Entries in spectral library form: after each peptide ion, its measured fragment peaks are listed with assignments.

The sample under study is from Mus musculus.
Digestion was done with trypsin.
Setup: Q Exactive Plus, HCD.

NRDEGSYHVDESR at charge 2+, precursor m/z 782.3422
110.071: 78 "immonium H", 129.101: 66, 136.075: 83 "immonium Y", 138.054: 97, 147.112: 49, 158.092: 46 "y1-17",
175.119: 339 "y1", 204.086: 84, 212.101: 56, 234.144: 41, 244.164: 47, 245.075: 43 "internal DE",
254.123: 76 "b2-17", 258.144: 51, 262.151: 592 "y2", 271.149: 86 "b2", 272.170: 71, 289.160: 92,
341.215: 168, 373.180: 51 "y3-18", 386.175: 246 "b3", 391.194: 594 "y3", 438.271: 468, 480.198: 190 "b8^2+",
506.218: 75 "y4", 515.214: 76 "b4", 523.256: 194, 530.204: 40, 532.256: 83, 537.341: 52,
538.336: 46, 546.224: 46, 587.248: 73 "b10^2+", 605.283: 50 "y5", 607.274: 47, 673.281: 146,
684.366: 77, 717.365: 256, 718.376: 563, 719.354: 54, 742.340: 62 "y6", 749.862: 337,
750.355: 179, 752.319: 52, 764.350: 51, 764.824: 173, 765.319: 192, 772.377: 72,
772.871: 74, 773.344: 275 "prec-18^2+", 773.833: 1000 "prec-17^2+", 774.823: 65, 959.397: 50 "b8", 1049.443: 203 "y9",
1156.459: 51 "b10-17", 1161.467: 64 "y10-17", 1173.496: 519 "b10", 1174.473: 220, 1178.484: 176 "y10", 1275.520: 47 "y11-18",
1293.510: 171 "y11", 1294.531: 71, 1302.517: 181 "b11", 1371.539: 60 "b12-18"
How sure: confident, 99%

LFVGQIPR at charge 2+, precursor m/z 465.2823
66.868: 57, 69.070: 17, 70.066: 278 "immonium P", 72.077: 17, 72.081: 399 "immonium V", 74.061: 75,
74.379: 28, 84.045: 91 "immonium Q-17", 84.081: 152, 86.097: 1000 "immonium L/I", 97.730: 34, 101.071: 70 "immonium Q",
102.055: 43, 104.053: 56, 110.071: 174, 115.086: 15, 120.081: 576 "immonium F", 129.102: 147 "internal VG-28",
130.086: 60, 136.075: 112, 143.117: 34, 147.112: 85, 157.096: 20 "internal VG", 157.133: 34,
158.092: 17 "y1-17", 159.091: 58, 159.112: 18, 169.133: 18, 171.113: 13, 173.128: 49,
175.118: 136 "y1", 183.149: 17, 185.128: 16, 185.165: 13, 186.087: 34 "internal GQ", 186.123: 13,
187.144: 66, 197.128: 19, 199.181: 14, 201.123: 20, 215.138: 20, 219.149: 46,
233.164: 378 "a2", 237.123: 49, 244.166: 20, 255.145: 85 "y2-17", 261.159: 222 "b2", 272.171: 105 "y2",
283.142: 18, 285.154: 48 "internal VGQ", 288.201: 13, 294.183: 16, 307.141: 13, 385.256: 29 "y3",
440.278: 73, 459.258: 14, 490.726: 19, 513.311: 33 "y4", 533.286: 37, 570.335: 401 "y5",
587.355: 15, 648.312: 37, 669.403: 553 "y6", 816.473: 99 "y7"
How sure: confident, 99%

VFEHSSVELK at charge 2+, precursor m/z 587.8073
84.045: 137 "immonium E-18", 84.081: 418 "immonium K-17", 86.097: 1000 "immonium L/I", 102.055: 217 "immonium E", 110.071: 624 "immonium H", 120.081: 759 "immonium F",
129.102: 625 "y1-18", 130.086: 394 "y1-17", 136.075: 101, 147.112: 722 "y1", 171.112: 200, 175.118: 181,
193.108: 108, 219.149: 838 "a2", 234.123: 168, 242.186: 86 "y2-18", 244.165: 403, 247.144: 379 "b2",
249.098: 108 "internal EH-18", 260.196: 666 "y2", 262.119: 112, 267.108: 189 "internal EH", 269.106: 172, 273.135: 82,
277.118: 91 "internal FE", 340.142: 95, 358.147: 95, 371.228: 119 "y3-18", 391.213: 121 "y7-18^2+", 400.219: 447 "y7^2+",
403.179: 99 "internal SSVE", 414.177: 104 "internal FEH", 453.229: 80, 455.735: 260 "y8-18^2+", 464.739: 133 "y8^2+", 485.252: 95 "a4",
513.245: 118 "b4", 518.267: 327, 522.225: 119, 538.274: 353 "y9^2+", 540.240: 214, 568.255: 225,
575.339: 149 "y5", 600.278: 103 "b5", 615.286: 90, 633.293: 593, 651.279: 155, 653.326: 87,
662.370: 522 "y6", 669.289: 241, 687.297: 91, 687.410: 164, 746.376: 202, 768.364: 149 "b7-18",
786.377: 127 "b7", 799.430: 415 "y7", 816.346: 80, 875.420: 94, 897.412: 82 "b8-18", 910.456: 107 "y8-18",
915.417: 357 "b8", 928.472: 365 "y8", 1061.546: 104, 1075.553: 83
How sure: confident, 99%